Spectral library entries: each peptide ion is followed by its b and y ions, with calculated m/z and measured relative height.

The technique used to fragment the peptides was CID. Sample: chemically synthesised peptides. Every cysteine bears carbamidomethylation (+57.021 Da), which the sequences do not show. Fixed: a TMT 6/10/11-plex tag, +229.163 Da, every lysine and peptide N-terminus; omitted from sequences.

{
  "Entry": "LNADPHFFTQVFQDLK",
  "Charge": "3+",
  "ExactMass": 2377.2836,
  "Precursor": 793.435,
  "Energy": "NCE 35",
  "mass_to_charge": [868.4721, 643.3613, 879.5137, 750.3959, 751.4163, 945.4728, 700.8616, 489.3598, 604.3867, 732.4453, 978.5822, 1002.0148, 376.2757, 823.9301, 439.2401, 512.7743, 586.3085, 887.9594, 1207.6884, 740.4140, 877.4730, 1106.6407, 1354.7568, 1501.8252, 636.8323, 819.9457],
  "i": [999, 669, 180, 100, 100, 100, 80, 70, 60, 60, 60, 60, 50, 50, 30, 30, 30, 30, 30, 20, 20, 20, 20, 20, 10, 10],
  "ann": ["y12 2+", "b4", "y5", "b11 2+", "y10 2+", "b14 2+", "b10 2+", "y2", "y3", "y4", "y6", "b15 2+", "y1", "b12 2+", "b6 2+", "b7 2+", "b8 2+", "b13 2+", "y8", "b5", "b6", "y7", "y9", "y10", "b9 2+", "y11 2+"]
}

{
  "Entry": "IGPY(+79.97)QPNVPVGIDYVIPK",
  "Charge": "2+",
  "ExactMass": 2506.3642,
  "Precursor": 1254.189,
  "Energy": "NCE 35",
  "mass_to_charge": [1178.5808, 473.3285, 1329.7980, 848.5443, 1659.8345, 868.4167, 586.4125, 1133.6768, 1639.9620, 1374.7020, 1921.9662, 1079.5125, 963.5712, 1544.8075, 1428.8663, 1083.0659, 1822.8978, 400.2757, 376.2757, 685.4810, 740.3582, 1054.5552, 1232.7452, 965.4695, 1076.6553, 1431.7235, 616.8762],
  "i": [999, 879, 729, 340, 310, 240, 190, 190, 190, 180, 180, 150, 100, 90, 70, 50, 50, 40, 30, 30, 30, 30, 30, 20, 20, 20, 10],
  "ann": ["b8", "y2", "y10", "y5", "b13", "b5", "y3", "y8", "y13", "b10", "b15", "b7", "y6", "b12", "y11", "y17 2+", "b14", "b2", "y1", "y4", "b4", "y16 2+", "y9", "b6", "y7", "b11", "y9 2+"]
}

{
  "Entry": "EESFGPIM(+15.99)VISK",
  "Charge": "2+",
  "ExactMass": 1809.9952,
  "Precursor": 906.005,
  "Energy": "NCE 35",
  "mass_to_charge": [463.3078, 779.3773, 722.3558, 488.2554, 575.2874, 1089.6539, 576.3918, 989.5141, 1032.6324, 1323.7544, 675.4603, 1348.7020, 1236.7223, 359.2128, 376.2757, 1235.6179, 876.4301, 1136.5496, 822.4957, 1452.7970, 1435.7340, 618.8648, 516.8199, 545.3306, 935.5797],
  "i": [999, 999, 959, 689, 679, 679, 629, 619, 440, 400, 390, 370, 350, 340, 320, 250, 220, 200, 190, 160, 130, 30, 20, 20, 10],
  "ann": ["y2", "b5", "b4", "b2", "b3", "y8", "y3", "b7", "y7", "y10", "y4", "b10", "y9", "b1", "y1", "b9", "b6", "b8", "y5", "y11", "b11", "y9 2+", "y7 2+", "y8 2+", "y6"]
}

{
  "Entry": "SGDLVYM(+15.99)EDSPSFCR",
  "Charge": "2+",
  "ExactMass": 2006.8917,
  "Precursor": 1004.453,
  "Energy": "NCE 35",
  "mass_to_charge": [753.3348, 1255.5714, 489.2506, 701.4031, 1519.6555, 602.3347, 864.4664, 1342.6034, 1307.5031, 666.3028, 868.3618, 1140.5444, 569.2501, 703.7894, 760.3314, 1144.4398, 1406.5715, 1634.6825, 317.2022, 374.2237, 1011.5018, 1673.7566, 1691.7040],
  "i": [999, 420, 340, 170, 130, 100, 100, 90, 80, 70, 60, 40, 20, 20, 20, 20, 20, 20, 10, 10, 10, 10, 10],
  "ann": ["y6", "b9", "b3", "b5", "y12", "b4", "b6", "b10", "y10", "y5", "y7", "b8", "y4", "y11 2+", "y12 2+", "y9", "y11", "y13", "b1", "b2", "b7", "b13", "y14"]
}

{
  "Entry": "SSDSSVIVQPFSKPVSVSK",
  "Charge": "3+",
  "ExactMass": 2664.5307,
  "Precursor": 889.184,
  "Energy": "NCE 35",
  "mass_to_charge": [845.5294, 767.4739, 1074.1456, 911.0115, 1132.6047, 519.2612, 792.3937, 1004.5461, 905.4777, 831.5032, 937.5794, 1533.9404, 649.4082, 463.3078, 645.4133, 693.3253, 1009.0721, 376.2757, 601.8973, 1102.1223, 881.0374, 1145.6384, 1376.7260, 1030.6296, 1131.6591, 1052.5881, 987.1136, 1202.7872, 1289.8193, 562.3762, 606.2932, 748.4766, 1175.1752, 317.2022, 959.5380, 1661.9990, 404.2343, 1463.7579, 718.9475, 1436.8877, 1761.0675],
  "i": [999, 779, 719, 639, 480, 410, 380, 340, 320, 270, 250, 230, 220, 160, 150, 150, 150, 120, 120, 120, 110, 100, 100, 90, 90, 80, 70, 70, 70, 50, 50, 50, 50, 40, 40, 40, 30, 30, 20, 20, 10],
  "ann": ["y6", "y10 2+", "y16 2+", "b13 2+", "b9", "b3", "b6", "b8", "b7", "y11 2+", "y13 2+", "y10", "y4", "y2", "y8 2+", "b5", "b15 2+", "y1", "y7 2+", "b17 2+", "y12 2+", "b18 2+", "b11", "y15 2+", "y17 2+", "b16 2+", "y14 2+", "y7", "y8", "y3", "b4", "y5", "y18 2+", "b1", "b14 2+", "y11", "b2", "b12", "y9 2+", "y9", "y12"]
}

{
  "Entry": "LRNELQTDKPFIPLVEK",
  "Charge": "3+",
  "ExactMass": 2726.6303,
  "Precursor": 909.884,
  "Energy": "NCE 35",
  "mass_to_charge": [764.9970, 1199.6582, 814.5236, 957.5643, 778.9617, 1171.7288, 600.3327, 1176.6882, 376.2757, 1062.6327, 505.3183, 604.3867, 901.0223, 993.6057, 742.4409, 717.4708, 927.6076, 1112.1669, 1528.9867, 873.0343, 1115.1484, 855.5250, 983.5836, 1006.0907, 1074.6760, 407.7654, 499.3554, 613.3983, 822.5104, 1914.1213, 343.2543, 359.2390, 464.3075, 492.2954, 827.4880, 937.0636, 1084.6312, 1556.9160],
  "i": [999, 819, 739, 609, 380, 200, 160, 150, 130, 100, 80, 80, 80, 80, 60, 50, 50, 50, 50, 40, 40, 30, 30, 30, 30, 20, 20, 20, 20, 20, 10, 10, 10, 10, 10, 10, 10, 10],
  "ann": ["y9 2+", "b8", "y5", "b12 2+", "b9 2+", "y8", "b8 2+", "b16 2+", "y1", "b14 2+", "y2", "y3", "b11 2+", "y13 2+", "b4", "y4", "y6", "b15 2+", "y9", "y11 2+", "y15 2+", "b5", "b6", "b13 2+", "y7", "y5 2+", "b2", "b3", "y10 2+", "b12", "b1", "y4 2+", "y6 2+", "b6 2+", "b10 2+", "y12 2+", "b7", "b9"]
}

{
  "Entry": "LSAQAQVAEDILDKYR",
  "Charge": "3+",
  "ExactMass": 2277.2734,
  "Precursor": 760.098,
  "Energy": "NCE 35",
  "mass_to_charge": [348.2237, 629.3820, 968.5205, 1052.5881, 1242.6527, 828.4777, 1583.8478, 576.3347, 695.4402, 343.2543, 700.4191, 927.5461, 923.5512, 501.3234, 810.4671, 925.0045, 1127.6259, 971.0565, 430.2863, 725.9088, 1351.7419, 889.4859, 1036.6353, 405.7372, 640.8560, 998.5832, 1151.6622, 1280.7048, 462.2792, 789.9381, 338.1823, 1450.8103, 1355.7368, 1468.8209, 825.4567, 1578.8689],
  "i": [999, 581, 492, 477, 462, 388, 313, 283, 268, 253, 239, 224, 194, 179, 164, 164, 164, 149, 134, 134, 134, 119, 119, 89, 89, 89, 89, 89, 60, 60, 45, 45, 30, 30, 15, 15],
  "ann": ["y3 2+", "b4", "y15 2+", "b15 2+", "b10", "b6", "b13", "y7 2+", "y3", "b1", "b5", "b7", "y5", "b3", "y4", "y14 2+", "b9", "b14 2+", "b2", "y10 2+", "y9", "y13 2+", "y6", "y4 2+", "y8 2+", "b8", "y7", "y8", "y5 2+", "y11 2+", "y2", "y10", "b11", "b12", "y12 2+", "y11"]
}

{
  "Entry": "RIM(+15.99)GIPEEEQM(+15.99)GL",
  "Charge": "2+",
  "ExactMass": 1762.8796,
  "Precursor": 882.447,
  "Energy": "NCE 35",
  "mass_to_charge": [816.4963, 948.3979, 788.3890, 714.8713, 650.8420, 1042.5917, 1171.6343, 1300.6769, 586.3207, 1428.7355, 386.2713, 646.3908, 703.4122, 336.1588, 499.3554, 521.7995, 464.2173, 722.3026, 1118.5034, 593.2599, 913.5491, 1061.4819, 1378.6229, 457.2782],
  "i": [999, 859, 629, 529, 190, 170, 160, 160, 90, 70, 60, 60, 60, 40, 40, 40, 30, 30, 30, 20, 20, 20, 20, 10],
  "ann": ["b5", "y8", "b11 2+", "b10 2+", "b9 2+", "b7", "b8", "b9", "b8 2+", "b10", "b1", "b3", "b4", "y3", "b2", "b7 2+", "y4", "y6", "y10", "y5", "b6", "y9", "y12", "b6 2+"]
}